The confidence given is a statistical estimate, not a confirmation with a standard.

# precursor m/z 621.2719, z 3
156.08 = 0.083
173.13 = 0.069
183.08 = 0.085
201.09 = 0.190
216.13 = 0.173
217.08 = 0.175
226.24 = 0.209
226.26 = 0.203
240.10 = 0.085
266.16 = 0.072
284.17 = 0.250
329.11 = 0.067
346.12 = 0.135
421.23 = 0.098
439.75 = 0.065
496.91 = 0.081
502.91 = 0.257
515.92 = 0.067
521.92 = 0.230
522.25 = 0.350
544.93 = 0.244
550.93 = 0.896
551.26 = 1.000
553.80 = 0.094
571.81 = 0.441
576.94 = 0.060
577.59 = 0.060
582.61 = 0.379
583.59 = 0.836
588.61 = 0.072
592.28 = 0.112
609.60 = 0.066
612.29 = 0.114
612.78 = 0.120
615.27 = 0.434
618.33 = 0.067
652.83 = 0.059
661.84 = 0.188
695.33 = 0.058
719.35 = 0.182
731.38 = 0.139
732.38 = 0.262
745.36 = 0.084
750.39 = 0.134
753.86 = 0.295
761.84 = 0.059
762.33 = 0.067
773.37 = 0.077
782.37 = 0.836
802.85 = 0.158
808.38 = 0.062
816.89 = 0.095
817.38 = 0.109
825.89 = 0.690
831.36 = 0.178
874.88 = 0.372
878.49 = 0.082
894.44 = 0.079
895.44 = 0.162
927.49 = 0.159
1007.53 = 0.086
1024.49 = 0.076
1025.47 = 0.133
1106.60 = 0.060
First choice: [Acetyl]-ASGS[Phospho]DSEVEKESIHHK
Match confidence: 80%
Other contenders: [Acetyl]-ASGSDS[Phospho]EVEKESIHHK - 20%
Localization is not certain.
Fragment matches, taking the likeliest candidate: y(2) = 284.17 | y(3) = 421.23 | y(6) = 750.39 | y(7) = 878.49 | y(7)++ = 439.75 | y(8) = 1007.53 | y(9) = 1106.60 | y(9)++ = 553.80 | y(10)++ = 618.33 | y(11)++ = 661.84 | y(12)++ = 719.35 | y(13)++ = 802.85 | y(14)++ = 831.36 | y(15)++ = 874.88 | y(15)+++ = 583.59 | b(2) = 201.09 | y(2)-H2O = 266.16 | y(6)-H2O = 732.38 | y(11)-H2O++ = 652.83 | y(13)-H3PO4++ = 753.86 | y(14)-H3PO4++ = 782.37 | y(15)-H3PO4++ = 825.89 | b(2)-H2O = 183.08 | b(3)-H2O = 240.10 | p-H3PO4+++ = 588.61 | p-H2O+++ = 615.27

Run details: Organism(s): Arabidopsis thaliana. Sample details: strain: Col-0; genotype: wild type; material: root; treatment: abscisic acid (ABA); dose: 50 µM; time: 0 min; extract: phosphopeptide enrichment (HAMMOC). Cleavage enzyme: trypsin. The instrument was Q Exactive, and the fragmentation method was HCD.